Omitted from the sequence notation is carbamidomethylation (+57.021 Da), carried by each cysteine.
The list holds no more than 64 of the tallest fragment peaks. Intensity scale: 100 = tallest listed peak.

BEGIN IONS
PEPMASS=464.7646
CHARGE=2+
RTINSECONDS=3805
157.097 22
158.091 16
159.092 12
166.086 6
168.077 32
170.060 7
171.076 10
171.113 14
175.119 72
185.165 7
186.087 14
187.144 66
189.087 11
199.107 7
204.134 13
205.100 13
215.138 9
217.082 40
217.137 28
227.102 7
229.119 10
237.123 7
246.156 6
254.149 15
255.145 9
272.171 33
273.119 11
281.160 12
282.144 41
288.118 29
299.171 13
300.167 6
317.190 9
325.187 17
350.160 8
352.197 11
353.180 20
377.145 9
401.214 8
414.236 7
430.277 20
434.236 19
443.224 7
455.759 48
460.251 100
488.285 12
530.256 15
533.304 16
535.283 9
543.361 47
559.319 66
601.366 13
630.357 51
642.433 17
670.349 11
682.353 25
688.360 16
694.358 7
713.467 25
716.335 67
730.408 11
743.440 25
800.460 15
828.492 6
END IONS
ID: QGLAVGLDR
Estimated probability: 99%
Modifications: none | Formula: C39H69N13O13 | Calculated mass: 927.5138 Da | Explained intensity: 45% | Cleavages seen: 6 of 8 | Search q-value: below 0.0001 | Organism: Ruegeria pomeroyi | Neutral mass: 927.515 Da | Residues whose order the peaks leave open: G6-D8
Peak identities: 175.119 is y1+ | 460.251 is y4+ | 559.319 is y5+ | 630.357 is y6+ | 743.440 is y7+ | 800.460 is y8+ | 186.087 is b2+ | 299.171 is b3+ | 273.119 is y2-NH3+ | 443.224 is y4-NH3+ | 168.077 is b2-H2O+ | 281.160 is b3-H2O+ | 282.144 is b3-NH3+ | 352.197 is b4-H2O+ | 353.180 is b4-NH3+ | 158.091 is a2+ | 455.759 is precursor-H2O++ | 157.097 is int VG | 171.113 is int GL | 229.119 is int LD
Likely also present: TDAVLLAAR/2 at m/z 465.27, with 217.082 is b2+ | 246.156 is y2+ | 288.118 is b3+ | 430.277 is y4+ | 543.361 is y5+ | 642.433 is y6+ | 713.467 is y7+ | 828.492 is y8+

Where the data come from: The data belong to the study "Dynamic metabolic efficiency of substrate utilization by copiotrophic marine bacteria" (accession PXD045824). The study's record names Alteromonas macleodii and Ruegeria pomeroyi DSS-3. Recorded for this sample: strain: DSS-3; material: cells; medium: acetate. The protease here was trypsin. Acquisition was done on Orbitrap Fusion.